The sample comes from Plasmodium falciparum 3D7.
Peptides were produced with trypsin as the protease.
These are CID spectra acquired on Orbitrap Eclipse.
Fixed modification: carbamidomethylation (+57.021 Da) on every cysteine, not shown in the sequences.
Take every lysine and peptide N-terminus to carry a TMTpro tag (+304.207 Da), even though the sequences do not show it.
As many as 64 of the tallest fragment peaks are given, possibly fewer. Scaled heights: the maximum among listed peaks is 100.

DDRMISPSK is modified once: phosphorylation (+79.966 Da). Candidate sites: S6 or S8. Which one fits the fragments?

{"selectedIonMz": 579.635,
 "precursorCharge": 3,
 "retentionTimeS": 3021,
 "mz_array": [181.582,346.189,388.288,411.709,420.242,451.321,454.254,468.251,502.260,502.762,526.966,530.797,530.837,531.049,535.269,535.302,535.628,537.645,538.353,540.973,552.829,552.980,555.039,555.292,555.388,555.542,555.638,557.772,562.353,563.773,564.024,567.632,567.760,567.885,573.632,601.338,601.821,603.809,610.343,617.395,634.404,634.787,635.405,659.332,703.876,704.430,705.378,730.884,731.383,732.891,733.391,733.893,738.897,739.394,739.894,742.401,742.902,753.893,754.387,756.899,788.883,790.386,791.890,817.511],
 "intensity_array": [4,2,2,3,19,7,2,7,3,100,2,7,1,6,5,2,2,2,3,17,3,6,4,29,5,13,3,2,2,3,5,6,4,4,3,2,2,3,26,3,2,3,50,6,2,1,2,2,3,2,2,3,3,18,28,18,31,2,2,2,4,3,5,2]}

S6 is the site: DDRMIS(+79.97)PSK. With the modification on S6 there is a fit to y2 at 538.353 and y3 at 635.405; with it on S8 there is not.

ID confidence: 0.99
Peaks accounted for: 502.762 is b6-98^2+ | 635.405 is y3 | 610.343 is y8-98^2+ | 420.242 is b1 | 468.251 is b5^2+ | 451.321 is y1 | 659.332 is y8^2+ | 535.269 is b2 | 552.829 is y7-98^2+ | 411.709 is b4^2+ | 573.632 is parent-18^3+ | 617.395 is y3-18 | 634.787 is b8-18^2+ | 538.353 is y2 | 346.189 is b3^2+ | 601.821 is y7^2+ | 817.511 is y5-98 | 704.430 is y4-98